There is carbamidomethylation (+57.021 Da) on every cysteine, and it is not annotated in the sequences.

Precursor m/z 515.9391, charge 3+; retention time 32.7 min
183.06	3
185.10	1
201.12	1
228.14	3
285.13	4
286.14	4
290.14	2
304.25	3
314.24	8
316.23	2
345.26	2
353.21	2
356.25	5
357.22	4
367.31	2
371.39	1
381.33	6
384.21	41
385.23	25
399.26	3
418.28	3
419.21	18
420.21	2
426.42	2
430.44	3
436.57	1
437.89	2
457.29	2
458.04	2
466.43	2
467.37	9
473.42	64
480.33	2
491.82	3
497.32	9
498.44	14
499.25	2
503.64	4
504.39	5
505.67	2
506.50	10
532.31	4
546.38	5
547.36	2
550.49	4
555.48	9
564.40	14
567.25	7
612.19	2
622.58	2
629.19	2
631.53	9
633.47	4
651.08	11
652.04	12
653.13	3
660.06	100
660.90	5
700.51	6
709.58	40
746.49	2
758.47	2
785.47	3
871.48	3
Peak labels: 290.14 -> y2 +DR; 419.21 -> y3 +E; 532.31 -> y4 +L; 633.47 -> y5 +T; 437.89 -> y7 2+ +LK; 567.25 -> y9 2+ +QM; 631.53 -> y10 2+ +Q; 660.06 -> y11 2+ +G; 709.58 -> y12 2+ +V; 473.42 -> y12 3+; 497.32 -> y13 3+ +A; 228.14 -> b3 +GAV; 285.13 -> b4 +G; 785.47 -> b8; 564.40 -> b11 2+ +KTL; 651.08 -> y11-H2O 2+; 467.37 -> y12-H2O 3+; 384.21 -> b8-H2O 2+; 555.48 -> b11-H2O 2+; 420.21 -> y3 iso1
Candidate: GAVGQQMLKTLEDR (99%)
Modified residues: none
Elemental formula: C64H112N20O22S
Calculated monoisotopic mass: 1544.7981 Da
Share of listed intensity explained: 67%
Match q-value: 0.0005
Organism: Bacillus subtilis
Neutral mass: 1544.795 Da
Specificity: one end was not made by the enzyme

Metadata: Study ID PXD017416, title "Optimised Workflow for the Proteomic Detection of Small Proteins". The biological source of the sample is Bacillus subtilis subsp. subtilis str. 168. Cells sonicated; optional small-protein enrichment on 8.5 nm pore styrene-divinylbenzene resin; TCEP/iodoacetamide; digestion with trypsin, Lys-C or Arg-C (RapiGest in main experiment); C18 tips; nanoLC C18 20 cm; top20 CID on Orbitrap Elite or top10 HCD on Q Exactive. Sample conditions: strain: 168 trp+; material: cells (intracellular proteins); extract: Arg-C digest; method: LTQ Orbitrap Elite, CID. For digestion, trypsin was used. Fragmentation type: CID. Fragments were measured at unit resolution, so match them within 0.5 m/z.